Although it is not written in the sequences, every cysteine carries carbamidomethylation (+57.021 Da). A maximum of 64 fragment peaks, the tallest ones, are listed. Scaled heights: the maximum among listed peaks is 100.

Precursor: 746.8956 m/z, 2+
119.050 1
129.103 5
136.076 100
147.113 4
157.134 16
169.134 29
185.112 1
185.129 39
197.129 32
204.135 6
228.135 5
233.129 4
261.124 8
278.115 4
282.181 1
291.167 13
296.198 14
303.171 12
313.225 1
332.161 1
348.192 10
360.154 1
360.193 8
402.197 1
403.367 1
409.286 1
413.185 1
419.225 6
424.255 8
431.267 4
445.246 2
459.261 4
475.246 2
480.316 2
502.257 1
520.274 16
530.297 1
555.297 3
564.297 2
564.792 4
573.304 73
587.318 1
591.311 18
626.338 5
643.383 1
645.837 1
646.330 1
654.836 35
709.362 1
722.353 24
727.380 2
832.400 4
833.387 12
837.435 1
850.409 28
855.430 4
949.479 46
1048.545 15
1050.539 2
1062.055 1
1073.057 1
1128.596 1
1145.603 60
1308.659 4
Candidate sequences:
1) IAYPVVQMATQSGK: 99%
Modifications: none | Chemical formula: C66H109N17O20S | Theoretical neutral mass: 1491.7755 Da | Error: +0.7 ppm | Protein match: E3 ubiquitin-protein ligase MYLIP (MYLIP, Q8WY64)
Peak labels:
119.050 1 none
129.103 5 y1-H2O
136.076 100 imm. Y
147.113 4 y1
157.134 16 a2
169.134 29 PV-CO internal
185.112 1 none
185.129 39 b2
197.129 32 PV internal
204.135 6 y2
228.135 5 VQ internal
233.129 4 YP-CO internal
261.124 8 YP internal
278.115 4 none
282.181 1 none
291.167 13 y3
296.198 14 PVV internal
303.171 12 none
313.225 1 none
332.161 1 AYP internal
348.192 10 b3
360.154 1 none
360.193 8 YPV internal
402.197 1 y4-NH3
403.367 1 none
409.286 1 none
413.185 1 none
419.225 6 y4
424.255 8 PVVQ internal
431.267 4 none
445.246 2 b4
459.261 4 YPVV internal
475.246 2 y9++
480.316 2 none
502.257 1 none
520.274 16 y5
530.297 1 none
555.297 3 PVVQM internal
564.297 2 y11-H2O++
564.792 4 y11-NH3++
573.304 73 y11++
587.318 1 none
591.311 18 y6
626.338 5 PVVQMA internal
643.383 1 b6
645.837 1 y12-H2O++
646.330 1 none
654.836 35 y12++
709.362 1 none
722.353 24 y7
727.380 2 none
832.400 4 y8-H2O
833.387 12 y8-NH3
837.435 1 none
850.409 28 y8
855.430 4 none
949.479 46 y9
1048.545 15 y10
1050.539 2 none
1062.055 1 none
1073.057 1 none
1128.596 1 none
1145.603 60 y11
1308.659 4 y12

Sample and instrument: Source organism: Homo sapiens. Enzymatic digestion was performed using trypsin. Fragmentation was done with HCD.